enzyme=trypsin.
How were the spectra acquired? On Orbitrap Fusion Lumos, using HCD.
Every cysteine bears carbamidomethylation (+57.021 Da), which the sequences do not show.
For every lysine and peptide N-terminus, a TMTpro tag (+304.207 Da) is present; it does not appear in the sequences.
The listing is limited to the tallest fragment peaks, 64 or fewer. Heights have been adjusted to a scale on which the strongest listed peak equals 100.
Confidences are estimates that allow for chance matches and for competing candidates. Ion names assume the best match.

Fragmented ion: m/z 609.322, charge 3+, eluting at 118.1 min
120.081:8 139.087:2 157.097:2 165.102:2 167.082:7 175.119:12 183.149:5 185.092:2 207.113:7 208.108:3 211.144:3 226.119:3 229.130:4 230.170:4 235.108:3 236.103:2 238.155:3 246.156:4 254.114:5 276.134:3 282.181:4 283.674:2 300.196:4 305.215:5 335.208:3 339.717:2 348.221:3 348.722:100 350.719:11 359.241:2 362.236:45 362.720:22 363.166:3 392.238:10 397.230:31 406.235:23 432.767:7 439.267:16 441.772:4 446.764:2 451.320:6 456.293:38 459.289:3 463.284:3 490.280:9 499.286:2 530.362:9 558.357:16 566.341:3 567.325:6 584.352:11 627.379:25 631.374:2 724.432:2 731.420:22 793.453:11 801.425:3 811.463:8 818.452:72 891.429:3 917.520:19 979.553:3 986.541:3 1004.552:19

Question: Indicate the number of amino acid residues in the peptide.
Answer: 14 residues in total.

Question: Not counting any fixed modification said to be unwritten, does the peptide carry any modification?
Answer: Yes, it carries phosphorylation on S4.

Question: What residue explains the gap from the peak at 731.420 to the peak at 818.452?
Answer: Gap of 87.032 observed, consistent with residue mass 87.032 for serine (S).

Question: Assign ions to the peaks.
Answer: 120.081 (Imm-F) | 157.097 (PS-CO internal) | 167.082 (PS-H2O internal) | 175.119 (y1) | 183.149 (PL-CO internal) | 185.092 (PS internal) | 207.113 (SF-CO internal) | 211.144 (PL internal) | 226.119 (QP internal) | 229.130 (y2-NH3) | 235.108 (SF internal) | 246.156 (y2) | 276.134 (FQ internal) | 282.181 (PLA internal) | 305.215 (intact tag) | 359.241 (y3) | 362.236 (b1) | 363.166 (SFQ internal) | 439.267 (y4-NH3) | 456.293 (y4) | 459.289 (b2) | 530.362 (a3) | 558.357 (b3) | 567.325 (y5-NH3) | 584.352 (y5) | 627.379 (b4-H3PO4) | 724.432 (b5-H3PO4) | 731.420 (y6) | 801.425 (y7-NH3) | 811.463 (b6-H3PO4) | 818.452 (y7) | 891.429 (b6-H2O) | 917.520 (y8) | 986.541 (y9-H2O) | 1004.552 (y9)

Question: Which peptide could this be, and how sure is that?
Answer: GPVS(+79.97)PSVSFQPLAR
Posterior probability: 0.99

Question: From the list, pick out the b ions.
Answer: b1, b2 and b3.

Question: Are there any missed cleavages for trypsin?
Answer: None were missed.

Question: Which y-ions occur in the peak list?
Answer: y1, y2, y3, y4, y5, y6, y7, y8 and y9.

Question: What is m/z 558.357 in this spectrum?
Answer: m/z 558.357 is b3: the first 3 residues (GPV), charge 1+.